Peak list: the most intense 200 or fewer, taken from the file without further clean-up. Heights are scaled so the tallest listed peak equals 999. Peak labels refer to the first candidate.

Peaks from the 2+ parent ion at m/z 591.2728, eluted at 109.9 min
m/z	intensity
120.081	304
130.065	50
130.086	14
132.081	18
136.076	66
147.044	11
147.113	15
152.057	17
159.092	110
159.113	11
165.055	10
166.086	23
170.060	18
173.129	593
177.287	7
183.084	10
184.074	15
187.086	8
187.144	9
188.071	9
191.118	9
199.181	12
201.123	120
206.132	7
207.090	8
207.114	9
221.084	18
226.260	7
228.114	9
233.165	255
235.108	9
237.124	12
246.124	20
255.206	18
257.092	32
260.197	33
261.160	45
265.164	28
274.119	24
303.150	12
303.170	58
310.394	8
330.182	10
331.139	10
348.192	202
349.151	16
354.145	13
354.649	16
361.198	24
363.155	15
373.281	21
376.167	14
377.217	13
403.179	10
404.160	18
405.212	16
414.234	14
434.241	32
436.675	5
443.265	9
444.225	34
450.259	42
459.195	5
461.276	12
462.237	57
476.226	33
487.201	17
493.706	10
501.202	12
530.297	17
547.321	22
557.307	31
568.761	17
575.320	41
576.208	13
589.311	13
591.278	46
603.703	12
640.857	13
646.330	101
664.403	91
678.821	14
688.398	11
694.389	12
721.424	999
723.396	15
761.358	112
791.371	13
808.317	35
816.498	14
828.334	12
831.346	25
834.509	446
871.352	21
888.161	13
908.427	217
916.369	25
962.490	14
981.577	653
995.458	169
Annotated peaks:
y2 361.198
y3 476.226
y4 589.311
y5 646.330
y6 761.358
y7 908.427
y8 995.458
b2 274.119
y1-18 187.086
y3-17 459.195
b3-18 403.179
a2 246.124
imm. F 120.081
imm. W 159.092
Top hit: WSFDGIDRW, near certain, 99%
Elemental formula: C56H72N14O15
Error: +0.8 ppm
Matched intensity: 19%
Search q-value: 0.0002
Precursor neutral mass: 1180.531 Da
Probably co-isolated: SIFIGGSFILK, charge 2, m/z 591.35; its peaks: y1 147.113, b2 201.123, y2 260.197, b3 348.192, y3 373.281, b4 461.276, b6 575.320, y6 664.403, y7 721.424, y8 834.509, y9 981.577

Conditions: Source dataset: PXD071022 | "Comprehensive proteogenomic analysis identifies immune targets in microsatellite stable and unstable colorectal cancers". The sample material stems from Homo sapiens. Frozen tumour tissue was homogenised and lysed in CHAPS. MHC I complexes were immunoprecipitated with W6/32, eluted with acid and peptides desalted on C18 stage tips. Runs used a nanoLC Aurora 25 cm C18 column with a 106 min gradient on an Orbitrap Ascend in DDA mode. Conditions of this sample: material: primary tumor tissue (colon); clinical group: gastrointestinal stromal tumor; extract: HLA class I peptides (W6/32 immunoprecipitation). Keep in mind that nobody digested this sample with a protease before measuring it. The experiment used Orbitrap Ascend as its mass spectrometer.